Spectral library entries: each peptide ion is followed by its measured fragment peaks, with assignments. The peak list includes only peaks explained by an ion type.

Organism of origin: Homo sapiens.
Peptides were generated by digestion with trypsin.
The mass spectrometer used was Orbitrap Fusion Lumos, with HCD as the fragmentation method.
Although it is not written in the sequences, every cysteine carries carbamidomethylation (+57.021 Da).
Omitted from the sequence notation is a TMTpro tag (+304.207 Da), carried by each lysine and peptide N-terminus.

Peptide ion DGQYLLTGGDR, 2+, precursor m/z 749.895
136.08 4.1 (immonium Y)
158.09 4.4 (y1-NH3)
175.12 36.3 (y1)
273.12 2.7 (y2-NH3)
330.14 3.4 (y3-NH3)
331.13 2.5 (int TGGD)
387.16 5.1 (y4-NH3)
404.19 7.5 (y4)
420.24 24.5 (b1)
477.26 3.0 (b2)
488.21 5.0 (y5-NH3)
505.24 10.6 (y5)
577.33 2.4 (a3)
605.32 17.8 (b3)
618.32 7.6 (y6)
731.40 5.6 (y7)
740.39 3.9 (a4)
740.89 8.7 (prec-H2O(2+))
768.39 26.2 (b4)
853.47 2.5 (a5)
881.47 25.7 (b5)
894.47 6.5 (y8)
994.55 14.4 (b6)
1022.52 4.6 (y9)
1061.54 3.4 (y10-H2O)
1077.59 2.2 (b7-H2O)
1079.55 100.0 (y10)
1095.60 6.1 (b7)
Confidence: high, 99%